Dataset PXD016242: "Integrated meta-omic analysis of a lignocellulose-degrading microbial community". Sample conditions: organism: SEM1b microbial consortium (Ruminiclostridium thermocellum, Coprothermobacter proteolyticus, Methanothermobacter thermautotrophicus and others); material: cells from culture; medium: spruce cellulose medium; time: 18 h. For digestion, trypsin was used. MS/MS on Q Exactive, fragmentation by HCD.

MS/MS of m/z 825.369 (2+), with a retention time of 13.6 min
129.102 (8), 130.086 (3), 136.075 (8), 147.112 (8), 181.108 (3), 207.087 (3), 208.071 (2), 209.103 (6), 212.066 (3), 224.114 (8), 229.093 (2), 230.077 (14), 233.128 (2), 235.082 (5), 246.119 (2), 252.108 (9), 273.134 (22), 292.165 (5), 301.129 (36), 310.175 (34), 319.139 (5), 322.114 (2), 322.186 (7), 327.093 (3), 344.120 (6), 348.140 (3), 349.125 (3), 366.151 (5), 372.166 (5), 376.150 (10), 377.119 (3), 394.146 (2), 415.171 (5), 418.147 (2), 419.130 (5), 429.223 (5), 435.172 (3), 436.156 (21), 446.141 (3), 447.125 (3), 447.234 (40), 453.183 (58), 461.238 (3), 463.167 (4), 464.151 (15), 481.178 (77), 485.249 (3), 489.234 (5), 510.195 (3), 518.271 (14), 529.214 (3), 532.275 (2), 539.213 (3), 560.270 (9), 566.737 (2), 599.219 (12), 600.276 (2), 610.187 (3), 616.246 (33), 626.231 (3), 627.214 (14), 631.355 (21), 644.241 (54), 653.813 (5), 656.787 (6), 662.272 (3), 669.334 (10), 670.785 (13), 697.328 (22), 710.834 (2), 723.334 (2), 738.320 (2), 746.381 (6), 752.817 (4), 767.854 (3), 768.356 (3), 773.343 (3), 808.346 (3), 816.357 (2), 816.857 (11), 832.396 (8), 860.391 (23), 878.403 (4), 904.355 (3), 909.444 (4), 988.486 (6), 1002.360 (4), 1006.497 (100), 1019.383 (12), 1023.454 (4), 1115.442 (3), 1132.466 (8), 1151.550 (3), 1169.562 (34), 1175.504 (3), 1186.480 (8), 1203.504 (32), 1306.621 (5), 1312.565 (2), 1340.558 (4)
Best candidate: DNNHYPYDLAHYK
Chance of being right: 0.99
Share of listed intensity explained: 84% | Order not shown by the fragments: none
Ion assignments:
* 1006.497 = y8
* 481.178 = b4
* 453.183 = a4
* 644.241 = b5
* 447.234 = y3
* 301.129 = internal HY
* 310.175 = y2
* 1169.562 = y9
* 616.246 = a5
* 1203.504 = b10
* 697.328 = internal PYDLAH
* 273.134 = internal HY-CO
* 631.355 = y5
* 464.151 = b4-NH3
* 518.271 = y4
* 230.077 = b2
* 627.214 = b5-NH3
* 670.785 = b11^2+
* 1019.383 = b8
* 816.857 = precursor-NH3^2+
* 376.150 = internal PYD
* 252.108 = internal NH
* 560.270 = internal PYDLA
* 1132.466 = b9
* 129.102 = y1-H2O
* 224.114 = internal NH-CO
* 1186.480 = b10-NH3
* 147.112 = y1
* 136.075 = immonium Y
* 322.186 = internal LAH
* 209.103 = internal AH
* 746.381 = y6
* 988.486 = y8-H2O
* 344.120 = b3
* 372.166 = internal AHY
* 366.151 = internal NNH
* 429.223 = y3-H2O
* 653.813 = y10^2+
* 415.171 = internal NHY
* 1306.621 = y10
* 292.165 = y2-H2O
* 489.234 = internal PYDL
* 909.444 = y7
* 463.167 = b4-H2O
* 1340.558 = b11
* 1002.360 = b8-NH3
* 130.086 = y1-NH3
* 485.249 = internal LAHY
* 181.108 = internal AH-CO
* 626.231 = b5-H2O
* 768.356 = y12^2+ 13C
* 662.272 = b11-NH3^2+
* 1151.550 = y9-H2O
* 529.214 = internal NNHY
* 327.093 = b3-NH3
* 767.854 = y12^2+
* 510.195 = b8^2+
* 539.213 = internal YPYD
* 1115.442 = b9-NH3
* 904.355 = b7
* 1175.504 = a10
* 212.066 = b2-H2O
* 710.834 = y11^2+
* 229.093 = internal NN
* 566.737 = b9^2+
* 1312.565 = a11
* 816.357 = precursor-H2O^2+